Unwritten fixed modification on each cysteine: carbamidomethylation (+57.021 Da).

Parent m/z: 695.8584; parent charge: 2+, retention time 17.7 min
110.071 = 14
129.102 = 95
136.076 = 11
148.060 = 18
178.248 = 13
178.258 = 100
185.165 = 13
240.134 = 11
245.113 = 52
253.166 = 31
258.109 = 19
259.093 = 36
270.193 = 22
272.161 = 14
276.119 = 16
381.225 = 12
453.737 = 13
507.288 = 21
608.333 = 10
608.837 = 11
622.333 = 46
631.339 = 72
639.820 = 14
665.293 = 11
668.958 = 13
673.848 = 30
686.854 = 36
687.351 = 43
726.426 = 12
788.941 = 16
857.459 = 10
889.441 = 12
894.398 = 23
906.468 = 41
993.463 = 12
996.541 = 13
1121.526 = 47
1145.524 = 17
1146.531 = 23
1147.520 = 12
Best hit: LRQVTQMRTEE
ID confidence: 0.99
Modifications: none | Formula: C56H99N19O20S | Theoretical neutral mass: 1389.7034 Da | Error: -0.9 ppm | Share of listed intensity explained: 38% | Cleavages seen: 7 of 10 | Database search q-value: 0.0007 | Organism: Homo sapiens | Observed mass: 1389.702 Da | Order not fixed by the main ion series: L1-R2, T5-Q6, T9-E10
Marked peaks: 148.06: y1, 253.17: b2-NH3, 259.09: y2-H2O, 270.19: b2, 381.23: b3-NH3, 507.29: b8^2, 622.33: b10^2, 665.29: y5, 686.85: p-H2O^2, 687.35: p-NH3^2, 726.43: b6, 857.46: b7, 894.40: y7, 993.46: y8, 996.54: b8-NH3, 1121.53: y9

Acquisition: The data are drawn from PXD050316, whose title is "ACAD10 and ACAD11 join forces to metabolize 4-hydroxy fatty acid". Sample origin: Homo sapiens. HA/SBP-tagged ACAD10 affinity-purified from HepG2 lysate with anti-HA or streptavidin beads; S-Trap digestion with trypsin/LysC; nano-LC reversed-phase C18 gradient; Orbitrap Fusion Lumos DDA with HCD, Orbitrap MS1/MS2; Proteome Discoverer Sequest search. Spectra were recorded on Orbitrap Fusion Lumos using HCD fragmentation.